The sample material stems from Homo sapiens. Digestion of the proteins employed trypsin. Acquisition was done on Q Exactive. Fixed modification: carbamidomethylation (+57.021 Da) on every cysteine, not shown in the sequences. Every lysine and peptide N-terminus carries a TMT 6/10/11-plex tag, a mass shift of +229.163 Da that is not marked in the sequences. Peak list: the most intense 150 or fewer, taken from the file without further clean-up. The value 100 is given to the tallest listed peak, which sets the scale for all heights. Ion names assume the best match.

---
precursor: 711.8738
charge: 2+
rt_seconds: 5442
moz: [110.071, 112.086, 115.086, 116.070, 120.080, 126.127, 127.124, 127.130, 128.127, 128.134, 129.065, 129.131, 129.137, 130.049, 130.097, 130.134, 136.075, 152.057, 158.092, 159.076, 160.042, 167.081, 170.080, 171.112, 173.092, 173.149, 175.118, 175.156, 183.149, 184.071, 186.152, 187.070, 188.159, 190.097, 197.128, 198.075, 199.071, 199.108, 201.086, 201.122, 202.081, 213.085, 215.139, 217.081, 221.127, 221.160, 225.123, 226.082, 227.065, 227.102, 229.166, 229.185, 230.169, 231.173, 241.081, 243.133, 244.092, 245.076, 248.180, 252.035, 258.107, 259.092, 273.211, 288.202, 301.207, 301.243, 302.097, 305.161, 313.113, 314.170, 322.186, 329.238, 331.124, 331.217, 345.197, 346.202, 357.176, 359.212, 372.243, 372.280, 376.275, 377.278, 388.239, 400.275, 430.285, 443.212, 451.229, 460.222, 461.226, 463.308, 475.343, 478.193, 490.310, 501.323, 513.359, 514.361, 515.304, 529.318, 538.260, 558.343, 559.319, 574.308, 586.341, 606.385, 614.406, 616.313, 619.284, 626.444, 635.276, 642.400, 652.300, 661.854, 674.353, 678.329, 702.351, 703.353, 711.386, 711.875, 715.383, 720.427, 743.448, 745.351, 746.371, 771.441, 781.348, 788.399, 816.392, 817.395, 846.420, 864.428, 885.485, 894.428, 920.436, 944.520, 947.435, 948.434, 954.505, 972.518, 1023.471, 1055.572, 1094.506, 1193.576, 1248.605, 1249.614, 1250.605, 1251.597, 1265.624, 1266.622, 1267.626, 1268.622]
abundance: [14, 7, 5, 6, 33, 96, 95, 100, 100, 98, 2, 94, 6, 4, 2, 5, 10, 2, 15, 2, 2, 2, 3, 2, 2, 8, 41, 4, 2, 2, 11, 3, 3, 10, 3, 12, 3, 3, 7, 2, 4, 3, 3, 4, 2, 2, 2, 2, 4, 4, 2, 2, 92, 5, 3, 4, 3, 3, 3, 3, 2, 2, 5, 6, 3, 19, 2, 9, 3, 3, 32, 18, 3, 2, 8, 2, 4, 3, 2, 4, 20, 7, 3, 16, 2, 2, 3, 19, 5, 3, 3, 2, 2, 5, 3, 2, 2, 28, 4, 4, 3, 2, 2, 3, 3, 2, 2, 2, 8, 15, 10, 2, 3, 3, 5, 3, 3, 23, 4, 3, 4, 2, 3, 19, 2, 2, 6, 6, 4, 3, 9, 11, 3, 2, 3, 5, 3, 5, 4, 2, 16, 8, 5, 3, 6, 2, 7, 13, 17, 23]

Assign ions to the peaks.
175.12: y1 +R
322.19: y2 +F
451.23: y3 +E
538.26: y4 +S
652.30: y5 +N
781.35: y6 +E
894.43: y7 +L
1023.47: y8 +E
1094.51: y9 +A
329.24: b1 +V
400.28: b2 +A
529.32: b3 +E
642.40: b4 +L
771.44: b5 +E
885.49: b6 +N
972.52: b7 +S
158.09: y1-NH3
305.16: y2-NH3
635.28: y5-NH3
954.51: b7-H2O
301.24: a1
372.28: a2
501.32: a3
614.41: a4
743.45: a5
944.52: a7
711.88: precursor++
173.09: internal AE-CO
184.07: internal NS-H2O
199.07: internal SE-H2O
201.09: internal AE
202.08: internal NS
215.14: internal EL-CO
217.08: internal SE
225.12: internal EL-H2O
226.08: internal EN-H2O
243.13: internal EL
244.09: internal EN
313.11: internal ENS-H2O
314.17: internal AEL
331.12: internal ENS
357.18: internal LEN
443.21: internal AELE
478.19: internal NSEF
112.09: imm R-NH3
120.08: imm F
230.17: intact tag
126.13: reporter
127.12: reporter
127.13: reporter
128.13: reporter
128.13: reporter
129.13: reporter
129.14: reporter
130.13: reporter
231.17: intact tag iso1

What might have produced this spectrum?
{"VAELENSEFR": "99%"}
Likely co-fragmented peptide: DDIENMVK (2+), giving y1 376.28, b2 460.22, y2 475.34, y3 606.39, b4 702.35, y4 720.43, b5 816.39, b6 947.44